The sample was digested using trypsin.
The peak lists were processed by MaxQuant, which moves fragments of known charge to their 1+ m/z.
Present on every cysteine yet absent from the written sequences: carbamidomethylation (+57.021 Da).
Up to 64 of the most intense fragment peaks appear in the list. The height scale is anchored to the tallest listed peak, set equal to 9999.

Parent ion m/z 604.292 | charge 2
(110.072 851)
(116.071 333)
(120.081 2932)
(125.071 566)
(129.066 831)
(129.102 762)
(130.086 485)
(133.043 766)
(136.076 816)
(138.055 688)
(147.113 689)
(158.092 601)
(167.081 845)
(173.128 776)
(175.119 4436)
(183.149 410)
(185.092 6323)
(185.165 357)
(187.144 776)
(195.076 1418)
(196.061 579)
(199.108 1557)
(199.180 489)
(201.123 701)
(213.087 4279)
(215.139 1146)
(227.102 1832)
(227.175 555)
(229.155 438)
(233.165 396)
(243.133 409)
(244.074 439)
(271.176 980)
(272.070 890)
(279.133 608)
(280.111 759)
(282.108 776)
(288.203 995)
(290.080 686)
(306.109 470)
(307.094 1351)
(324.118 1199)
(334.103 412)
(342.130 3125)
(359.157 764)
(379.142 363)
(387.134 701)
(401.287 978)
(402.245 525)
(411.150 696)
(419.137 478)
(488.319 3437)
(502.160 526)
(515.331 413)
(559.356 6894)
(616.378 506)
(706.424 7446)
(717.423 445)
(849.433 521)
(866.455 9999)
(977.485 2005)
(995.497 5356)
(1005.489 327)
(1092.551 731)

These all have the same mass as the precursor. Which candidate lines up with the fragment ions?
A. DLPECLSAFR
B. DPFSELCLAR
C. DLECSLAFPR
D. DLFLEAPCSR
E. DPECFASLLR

Candidate E: DPECFASLLR.

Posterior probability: 0.99
Ions assigned: 866.455 [y7], 706.424 [y6], 559.356 [y5], 185.092 [a2], 995.497 [y8], 175.119 [y1], 213.087 [b2], 488.319 [y4], 342.130 [b3], 120.081 [imm F], 977.485 [y8-H2O], 227.102 [internal PE], 199.108 [internal PE-CO], 195.076 [b2-H2O], 324.118 [b3-H2O], 288.203 [y2], 271.176 [y2-NH3], 401.287 [y3], 272.070 [internal EC-H2O], 173.128 [internal SL-CO], 133.043 [imm C(cam)], 1092.551 [y9], 201.123 [internal SL], 387.134 [internal PEC], 290.080 [internal EC], 158.092 [y1-NH3], 227.175 [internal LL], 502.160 [b4], 849.433 [y7-NH3], 199.180 [internal LL-CO], 379.142 [internal CFA]